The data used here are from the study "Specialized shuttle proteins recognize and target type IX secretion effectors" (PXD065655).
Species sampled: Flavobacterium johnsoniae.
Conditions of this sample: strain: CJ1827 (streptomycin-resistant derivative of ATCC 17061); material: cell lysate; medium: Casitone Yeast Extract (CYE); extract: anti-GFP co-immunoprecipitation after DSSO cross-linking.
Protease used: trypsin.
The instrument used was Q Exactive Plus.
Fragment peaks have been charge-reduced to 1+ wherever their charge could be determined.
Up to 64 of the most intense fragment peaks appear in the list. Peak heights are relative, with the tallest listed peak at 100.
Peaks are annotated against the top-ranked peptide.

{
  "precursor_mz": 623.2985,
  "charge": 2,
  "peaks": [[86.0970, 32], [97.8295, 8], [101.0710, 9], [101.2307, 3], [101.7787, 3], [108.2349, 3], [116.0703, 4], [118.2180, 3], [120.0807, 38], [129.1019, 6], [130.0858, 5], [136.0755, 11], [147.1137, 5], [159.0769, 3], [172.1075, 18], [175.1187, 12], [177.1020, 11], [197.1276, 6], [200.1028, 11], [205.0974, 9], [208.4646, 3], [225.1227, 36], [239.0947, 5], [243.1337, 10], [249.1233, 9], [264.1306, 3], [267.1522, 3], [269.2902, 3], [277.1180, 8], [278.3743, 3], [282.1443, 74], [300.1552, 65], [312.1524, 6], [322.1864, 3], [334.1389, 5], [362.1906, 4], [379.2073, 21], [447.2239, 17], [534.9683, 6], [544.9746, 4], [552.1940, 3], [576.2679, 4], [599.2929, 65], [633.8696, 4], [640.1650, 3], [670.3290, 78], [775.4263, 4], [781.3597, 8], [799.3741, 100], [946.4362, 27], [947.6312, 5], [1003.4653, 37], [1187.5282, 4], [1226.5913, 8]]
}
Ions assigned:
  86.0970 imm(L/I)
  120.0807 imm(F)
  136.0755 imm(Y)
  159.0769 int TG
  175.1187 y1+
  177.1020 int GF-CO
  205.0974 int GF
  225.1227 b2-H2O+
  243.1337 b2+
  249.1233 int FE-CO
  277.1180 int FE
  282.1443 b3-H2O+
  300.1552 b3+
  322.1864 y2+
  334.1389 int GFE
  379.2073 y3+
  447.2239 b4+
  576.2679 b5+
  599.2929 y5+
  670.3290 y6+
  781.3597 y7-H2O+
  799.3741 y7+
  946.4362 y8+
  1003.4653 y9+
Sequence: (fo)-ITGFEAGYGFR
Match probability: 90%
PTMs: formylation on the N-terminus | Formula: C58H80N14O17 | Monoisotopic mass: 1244.5826 Da | Explained intensity: 82% | Cleavages seen: 8 of 10 | Precursor neutral mass: 1244.582 Da